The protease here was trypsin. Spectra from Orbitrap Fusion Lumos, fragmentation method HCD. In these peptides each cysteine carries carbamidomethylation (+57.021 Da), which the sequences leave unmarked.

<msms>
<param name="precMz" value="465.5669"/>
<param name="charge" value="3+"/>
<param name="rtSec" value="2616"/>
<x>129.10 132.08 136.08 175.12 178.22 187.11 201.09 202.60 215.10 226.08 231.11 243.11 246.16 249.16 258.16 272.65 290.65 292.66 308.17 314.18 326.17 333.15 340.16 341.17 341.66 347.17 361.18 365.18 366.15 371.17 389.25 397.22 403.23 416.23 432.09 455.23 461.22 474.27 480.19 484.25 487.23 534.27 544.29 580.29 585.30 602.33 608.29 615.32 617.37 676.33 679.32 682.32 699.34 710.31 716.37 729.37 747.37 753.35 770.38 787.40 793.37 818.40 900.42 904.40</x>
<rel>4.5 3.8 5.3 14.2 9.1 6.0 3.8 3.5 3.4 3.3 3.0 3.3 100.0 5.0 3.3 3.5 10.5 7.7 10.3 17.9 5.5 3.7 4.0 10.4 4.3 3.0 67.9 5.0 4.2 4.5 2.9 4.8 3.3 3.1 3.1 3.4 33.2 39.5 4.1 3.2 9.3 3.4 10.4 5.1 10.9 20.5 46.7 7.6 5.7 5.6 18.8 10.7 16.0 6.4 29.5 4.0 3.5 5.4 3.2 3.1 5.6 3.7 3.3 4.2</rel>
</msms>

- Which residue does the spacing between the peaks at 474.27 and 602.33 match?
  Measured gap 128.06 versus residue mass 128.06: a match to glutamine (Q).

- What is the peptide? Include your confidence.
  1. K(gg)AM(ox)FANQLDAR	0.99

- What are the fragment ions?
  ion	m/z
y1	175.12
b3^2	231.11
int(NQ)	243.11
y2	246.16
y5-H2O^2	292.66
b2	314.18
int(FAN)	333.15
b5^2	340.16
y3	361.18
int(AM(ox)F)	366.15
b3-CH4SO	397.22
b3	461.22
y4	474.27
int(M(ox)FAN)	480.19
b4-CH4SO	544.29
a4	580.29
y5-NH3	585.30
y5	602.33
b4	608.29
b5-CH4SO	615.32
b5	679.32
y6-NH3	699.34
y6	716.37
b6-CH4SO	729.37
y7-NH3	770.38
y7	787.40
b6	793.37
b7-NH3	904.40

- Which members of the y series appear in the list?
  y1, y2, y3, y4, y5, y6 and y7.

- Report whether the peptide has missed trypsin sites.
  The peptide contains none.